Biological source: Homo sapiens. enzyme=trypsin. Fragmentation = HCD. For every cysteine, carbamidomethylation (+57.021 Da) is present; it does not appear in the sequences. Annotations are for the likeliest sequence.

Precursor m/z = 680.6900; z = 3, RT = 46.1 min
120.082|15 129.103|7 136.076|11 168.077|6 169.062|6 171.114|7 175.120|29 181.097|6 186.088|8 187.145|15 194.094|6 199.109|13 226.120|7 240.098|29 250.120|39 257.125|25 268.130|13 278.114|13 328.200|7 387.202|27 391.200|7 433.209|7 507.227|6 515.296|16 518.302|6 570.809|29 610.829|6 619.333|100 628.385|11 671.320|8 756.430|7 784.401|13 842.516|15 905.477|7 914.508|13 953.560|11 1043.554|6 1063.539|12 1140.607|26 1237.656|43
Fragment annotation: 120.08: imm(F) | 168.08: b2-18 | 169.06: b2-17 | 171.11: int PT-28 | 175.12: y1 | 181.10: int PT-18 | 186.09: b2 | 199.11: int PT | 226.12: int GAP | 240.10: b3-17 | 257.13: b3 | 387.20: y3 | 433.21: int PTSF | 515.30: y4 | 570.81: y10^2 | 619.33: y11^2 | 628.39: y5 | 671.32: b7-18 | 784.40: b8-18 | 914.51: y8 | 1043.55: y9 | 1140.61: y10 | 1237.66: y11
Likeliest peptide: QGAPTSFLPPEASQLKPDR at M+1
Chance of being right: 90%
Competing matches: none in contention
Monoisotopic mass: 2038.0484 Da | Cleavages seen: 10 of 18 | Neutral mass: 2039.048 Da (M+1 peak)